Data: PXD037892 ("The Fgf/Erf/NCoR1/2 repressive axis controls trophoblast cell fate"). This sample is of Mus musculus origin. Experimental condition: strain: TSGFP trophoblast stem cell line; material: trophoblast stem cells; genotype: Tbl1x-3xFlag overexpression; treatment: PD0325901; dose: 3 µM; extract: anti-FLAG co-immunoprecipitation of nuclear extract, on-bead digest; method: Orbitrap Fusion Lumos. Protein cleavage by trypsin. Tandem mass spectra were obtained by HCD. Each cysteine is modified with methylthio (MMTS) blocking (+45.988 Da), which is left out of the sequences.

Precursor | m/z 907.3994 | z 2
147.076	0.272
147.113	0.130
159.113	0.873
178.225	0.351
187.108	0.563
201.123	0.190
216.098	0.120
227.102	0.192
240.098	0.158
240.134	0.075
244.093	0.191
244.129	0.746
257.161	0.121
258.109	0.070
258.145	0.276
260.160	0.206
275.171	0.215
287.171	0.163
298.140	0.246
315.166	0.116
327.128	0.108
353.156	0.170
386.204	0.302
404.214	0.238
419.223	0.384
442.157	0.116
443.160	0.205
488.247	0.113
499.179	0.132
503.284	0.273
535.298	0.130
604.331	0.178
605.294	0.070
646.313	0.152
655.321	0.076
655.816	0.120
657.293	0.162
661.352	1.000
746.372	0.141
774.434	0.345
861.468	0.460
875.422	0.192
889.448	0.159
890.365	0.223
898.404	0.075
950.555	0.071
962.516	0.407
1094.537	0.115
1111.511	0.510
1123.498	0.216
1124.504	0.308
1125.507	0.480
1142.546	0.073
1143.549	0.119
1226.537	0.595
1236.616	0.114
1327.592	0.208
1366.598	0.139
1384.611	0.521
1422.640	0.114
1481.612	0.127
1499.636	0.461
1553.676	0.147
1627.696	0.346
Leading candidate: SVGADGTDCTSIGTVEQK (high, 99%)
Backbone bonds with an ion: 16 of 17
Protein match: Death-inducer obliterator 1 (Dido1, Q8C9B9)
Organism: Mus musculus
Measured neutral mass: 1812.784 Da
Fragment ions: y6 (661.352) | a2 (159.113) | b3 (244.129) | y11 (1226.537) | b2 (187.108) | y13 (1384.611) | y10 (1111.511) | y14 (1499.636) | y8 (861.468) | y9 (962.516) | y16 (1627.696) | y7 (774.434) | y3-H2O (386.204) | y2-NH3 (258.145) | y4 (503.284) | y3 (404.214) | y2 (275.171) | y12 (1327.592) | GAD internal (244.093) | SI internal (201.123) | y5 (604.331) | a4 (287.171) | EQ-H2O internal (240.098) | y13-H2O (1366.598) | y1 (147.113) | y14-H2O (1481.612) | y2-H2O (257.161) | b4 (315.166) | parent-H2O²⁺ (898.404) | EQ internal (258.109)